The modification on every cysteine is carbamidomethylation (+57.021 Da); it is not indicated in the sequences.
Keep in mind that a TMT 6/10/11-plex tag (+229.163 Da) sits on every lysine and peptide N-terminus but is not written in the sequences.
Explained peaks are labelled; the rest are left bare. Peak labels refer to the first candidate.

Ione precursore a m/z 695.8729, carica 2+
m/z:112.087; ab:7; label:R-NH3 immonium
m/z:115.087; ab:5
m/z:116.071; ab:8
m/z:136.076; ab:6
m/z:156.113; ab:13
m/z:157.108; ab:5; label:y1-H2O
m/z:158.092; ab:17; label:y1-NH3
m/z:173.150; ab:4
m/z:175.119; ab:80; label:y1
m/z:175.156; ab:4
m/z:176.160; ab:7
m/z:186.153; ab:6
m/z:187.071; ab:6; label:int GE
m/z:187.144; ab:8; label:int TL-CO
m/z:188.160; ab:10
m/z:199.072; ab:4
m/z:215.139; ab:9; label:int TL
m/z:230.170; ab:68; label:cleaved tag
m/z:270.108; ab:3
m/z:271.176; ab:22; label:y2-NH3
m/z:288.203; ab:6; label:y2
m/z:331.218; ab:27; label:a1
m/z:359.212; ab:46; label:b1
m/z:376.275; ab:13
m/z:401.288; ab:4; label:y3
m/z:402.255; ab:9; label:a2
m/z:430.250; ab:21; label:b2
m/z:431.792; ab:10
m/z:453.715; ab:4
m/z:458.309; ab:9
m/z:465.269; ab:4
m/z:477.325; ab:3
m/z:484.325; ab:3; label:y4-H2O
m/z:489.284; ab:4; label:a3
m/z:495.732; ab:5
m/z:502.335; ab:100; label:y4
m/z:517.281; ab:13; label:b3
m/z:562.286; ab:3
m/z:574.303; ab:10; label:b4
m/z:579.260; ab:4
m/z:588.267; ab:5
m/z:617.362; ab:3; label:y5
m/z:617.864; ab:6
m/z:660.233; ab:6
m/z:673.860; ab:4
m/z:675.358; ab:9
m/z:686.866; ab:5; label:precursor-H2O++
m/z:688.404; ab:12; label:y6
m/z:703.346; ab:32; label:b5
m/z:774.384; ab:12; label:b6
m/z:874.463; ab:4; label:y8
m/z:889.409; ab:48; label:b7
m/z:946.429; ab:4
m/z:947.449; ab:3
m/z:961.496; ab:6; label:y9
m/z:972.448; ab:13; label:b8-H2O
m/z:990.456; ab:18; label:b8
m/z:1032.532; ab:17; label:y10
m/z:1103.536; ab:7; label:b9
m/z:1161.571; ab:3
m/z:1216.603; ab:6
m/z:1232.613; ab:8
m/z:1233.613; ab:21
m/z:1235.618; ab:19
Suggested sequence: EASGEADTLLR
ID confidence: firm, 99%
Error: +0.7 ppm
Backbone bonds with an ion: 10 of 10
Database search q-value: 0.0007
Precursor neutral mass: 1389.731 Da

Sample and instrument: The sample material stems from Mus musculus. Sample conditions: strain: C57BL/6 background; material: tibialis anterior muscle; health: mixed: healthy and Duchenne muscular dystrophy models; time: 16 weeks of age; multiplexed genotypes: wild type, mdx, mdx52 (3 mice each); fraction: IEF fraction 20. Proteins were cut into peptides with trypsin. The instrument in this experiment was Q Exactive; ions were fragmented by HCD.